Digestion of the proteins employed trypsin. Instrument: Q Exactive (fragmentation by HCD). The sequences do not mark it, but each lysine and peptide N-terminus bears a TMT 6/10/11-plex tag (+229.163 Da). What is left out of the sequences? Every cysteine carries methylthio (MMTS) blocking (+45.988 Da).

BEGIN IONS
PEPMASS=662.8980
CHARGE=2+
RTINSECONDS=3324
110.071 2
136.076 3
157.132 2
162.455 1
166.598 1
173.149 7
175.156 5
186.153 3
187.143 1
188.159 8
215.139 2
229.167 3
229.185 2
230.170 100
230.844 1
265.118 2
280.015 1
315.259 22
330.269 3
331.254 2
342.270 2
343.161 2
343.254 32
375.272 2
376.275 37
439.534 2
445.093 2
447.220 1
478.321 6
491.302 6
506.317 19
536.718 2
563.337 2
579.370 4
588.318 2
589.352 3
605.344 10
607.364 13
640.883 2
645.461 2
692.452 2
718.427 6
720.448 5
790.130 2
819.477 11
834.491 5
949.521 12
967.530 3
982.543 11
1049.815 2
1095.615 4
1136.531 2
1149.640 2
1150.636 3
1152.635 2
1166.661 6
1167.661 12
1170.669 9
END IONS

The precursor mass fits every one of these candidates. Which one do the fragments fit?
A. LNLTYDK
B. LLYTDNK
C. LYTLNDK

C, sequence LYTLNDK. The matched b and y ions number 6 for A, 6 for B and 12 for C.

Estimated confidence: very strong, 99%
Peak annotations: 136.076 imm. Y | 187.143 int TL-CO | 215.139 int TL | 230.170 cleaved tag | 265.118 int YT | 315.259 a1+ | 343.161 int LND | 343.254 b1+ | 376.275 y1+ | 478.321 a2+ | 491.302 y2+ | 506.317 b2+ | 579.370 a3+ | 588.318 y3-NH3+ | 589.352 b3-H2O+ | 605.344 y3+ | 607.364 b3+ | 692.452 a4+ | 718.427 y4+ | 720.448 b4+ | 819.477 y5+ | 834.491 b5+ | 949.521 b6+ | 982.543 y6+